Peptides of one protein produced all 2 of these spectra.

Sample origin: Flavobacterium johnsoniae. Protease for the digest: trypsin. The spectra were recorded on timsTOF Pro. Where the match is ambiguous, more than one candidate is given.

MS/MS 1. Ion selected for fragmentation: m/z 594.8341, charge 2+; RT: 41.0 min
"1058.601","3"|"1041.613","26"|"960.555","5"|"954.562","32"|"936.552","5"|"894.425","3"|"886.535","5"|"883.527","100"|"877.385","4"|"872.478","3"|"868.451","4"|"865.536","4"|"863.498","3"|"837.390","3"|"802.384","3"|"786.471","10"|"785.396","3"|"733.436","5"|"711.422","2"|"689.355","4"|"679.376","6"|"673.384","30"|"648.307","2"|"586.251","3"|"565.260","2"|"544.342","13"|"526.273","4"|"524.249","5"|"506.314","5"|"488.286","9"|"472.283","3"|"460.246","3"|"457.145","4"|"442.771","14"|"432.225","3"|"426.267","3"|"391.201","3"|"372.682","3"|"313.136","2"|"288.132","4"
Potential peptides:
* FSAPIEIGNLK 99%
Marked peaks:
y5	544.342
y6 +E	673.384
y7 +I	786.471
y8 +P	883.527
y9 +A	954.562
y10 +S	1041.613
y9-H2O	936.552
b3-H2O	288.132

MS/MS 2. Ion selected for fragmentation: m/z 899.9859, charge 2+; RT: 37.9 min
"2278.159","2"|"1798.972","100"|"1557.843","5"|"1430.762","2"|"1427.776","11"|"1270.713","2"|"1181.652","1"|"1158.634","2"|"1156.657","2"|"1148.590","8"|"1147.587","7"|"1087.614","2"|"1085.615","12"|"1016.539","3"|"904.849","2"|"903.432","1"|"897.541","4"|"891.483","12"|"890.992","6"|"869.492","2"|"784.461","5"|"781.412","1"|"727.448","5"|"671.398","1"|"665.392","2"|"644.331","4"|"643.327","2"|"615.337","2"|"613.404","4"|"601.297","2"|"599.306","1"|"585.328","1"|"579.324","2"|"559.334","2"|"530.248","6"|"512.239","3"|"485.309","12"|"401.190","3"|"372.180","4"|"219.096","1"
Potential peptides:
* ELETGIAGMLGNKPQIK 99%
Marked peaks:
y4	485.309
y5 +K	613.404
y6 +N	727.448
y7 +G	784.461
y8 +L	897.541
y10 +GM	1085.615
y11 +A	1156.657
y14 +TGI	1427.776
b3 +ELE	372.180
b5 +TG	530.248
b6 +I	643.327
b5-H2O	512.239
a6	615.337
precursor-H2O++	890.992
precursor-NH3++	891.483
precursor	1798.972

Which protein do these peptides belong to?
Xylan alpha-1,2-glucuronidase (SAMN05444388_12217, A0A1M5W2L5).

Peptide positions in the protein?
ELETGIAGMLGNKPQIK (63-79), FSAPIEIGNLK (260-270).

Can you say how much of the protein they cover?
28 of 717 residues covered (4%).